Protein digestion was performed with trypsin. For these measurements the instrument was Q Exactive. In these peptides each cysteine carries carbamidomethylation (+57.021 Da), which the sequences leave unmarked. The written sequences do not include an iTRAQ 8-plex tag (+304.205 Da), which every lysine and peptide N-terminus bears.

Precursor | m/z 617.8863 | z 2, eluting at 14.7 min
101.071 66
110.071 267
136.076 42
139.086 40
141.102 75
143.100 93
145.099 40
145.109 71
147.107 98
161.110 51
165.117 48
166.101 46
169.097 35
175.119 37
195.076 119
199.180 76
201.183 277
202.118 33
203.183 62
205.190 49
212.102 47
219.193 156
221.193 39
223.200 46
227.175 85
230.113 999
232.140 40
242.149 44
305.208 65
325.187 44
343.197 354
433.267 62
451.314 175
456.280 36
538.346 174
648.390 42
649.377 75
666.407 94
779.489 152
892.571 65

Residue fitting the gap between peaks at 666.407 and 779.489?
The interval measures 113.082 and matches leucine or isoleucine (L/I), residue mass 113.084.

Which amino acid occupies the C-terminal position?
Glycine, written G.

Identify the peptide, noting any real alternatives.
FITLLLPGG 95%

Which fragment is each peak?
212.102: y3-H2O; 230.113: y3; 305.208: whole tag; 325.187: y4-H2O; 343.197: y4; 456.280: y5; 648.390: b3-H2O; 666.407: b3; 779.489: b4; 892.571: b5

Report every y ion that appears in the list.
y3, y4 and y5.

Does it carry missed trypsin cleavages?
No.

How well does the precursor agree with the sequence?
Error -4.8 ppm vs. calculated m/z 617.8893.